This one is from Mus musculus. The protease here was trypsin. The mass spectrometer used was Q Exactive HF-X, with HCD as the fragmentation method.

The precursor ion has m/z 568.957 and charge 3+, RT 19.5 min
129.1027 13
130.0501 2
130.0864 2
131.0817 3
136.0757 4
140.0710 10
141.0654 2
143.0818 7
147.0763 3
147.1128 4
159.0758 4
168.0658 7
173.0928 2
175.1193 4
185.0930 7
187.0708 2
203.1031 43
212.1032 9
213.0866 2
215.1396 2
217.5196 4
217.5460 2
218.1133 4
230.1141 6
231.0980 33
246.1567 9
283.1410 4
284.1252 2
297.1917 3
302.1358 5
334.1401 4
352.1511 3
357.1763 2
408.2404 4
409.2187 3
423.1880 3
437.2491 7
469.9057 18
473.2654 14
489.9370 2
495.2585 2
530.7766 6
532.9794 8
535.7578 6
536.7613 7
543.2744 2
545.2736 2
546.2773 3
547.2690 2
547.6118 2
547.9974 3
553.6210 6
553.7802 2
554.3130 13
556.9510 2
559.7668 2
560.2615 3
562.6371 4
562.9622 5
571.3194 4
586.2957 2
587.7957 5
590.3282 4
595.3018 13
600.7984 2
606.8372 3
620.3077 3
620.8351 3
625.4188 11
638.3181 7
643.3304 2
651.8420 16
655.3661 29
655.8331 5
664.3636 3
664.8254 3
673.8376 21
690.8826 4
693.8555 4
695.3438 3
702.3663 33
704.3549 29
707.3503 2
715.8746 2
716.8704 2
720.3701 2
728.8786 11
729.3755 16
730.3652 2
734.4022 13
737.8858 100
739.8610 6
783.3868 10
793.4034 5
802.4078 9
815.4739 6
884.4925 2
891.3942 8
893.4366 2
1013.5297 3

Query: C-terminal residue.
Residue: lysine (K).

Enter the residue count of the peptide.
Peptide length = 14 residues.

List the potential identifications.
  TEATLEDEQTRRQK (firm)

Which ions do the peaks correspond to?
ion	m/z
y1 +K	147.1128
y7^2+	473.2654
y8^2+ +D	530.7766
y9^2+ +E	595.3018
y10^2+ +L	651.8420
y11^2+ +T	702.3663
y12^2+ +A	737.8858
y13^2+ +E	802.4078
b2 +TE	231.0980
b3 +A	302.1358
y1-18	129.1027
y1-17	130.0864
y9-18^2+	586.2957
y10-17^2+	643.3304
y11-17^2+	693.8555
y12-18^2+	728.8786
y12-17^2+	729.3755
y13-18^2+	793.4034
b2-18	213.0866
b3-18	284.1252
a2	203.1031
int AT	173.0928
int QT-18	212.1032
int TL	215.1396
int QT	230.1141

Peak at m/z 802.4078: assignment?
You are looking at y13^2+ at m/z 802.4078, which corresponds to the last 13 residues (EATLEDEQTRRQK), charge 2+.

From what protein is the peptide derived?
Ribosome-binding protein 1 (Rrbp1, Q6ZPS0), residues 691 to 704.

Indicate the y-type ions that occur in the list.
y1, y7, y8, y9, y10, y11, y12 and y13.

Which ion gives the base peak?
The annotation at m/z 737.8858 is y12^2+, which stands for the last 12 residues (ATLEDEQTRRQK), charge 2+.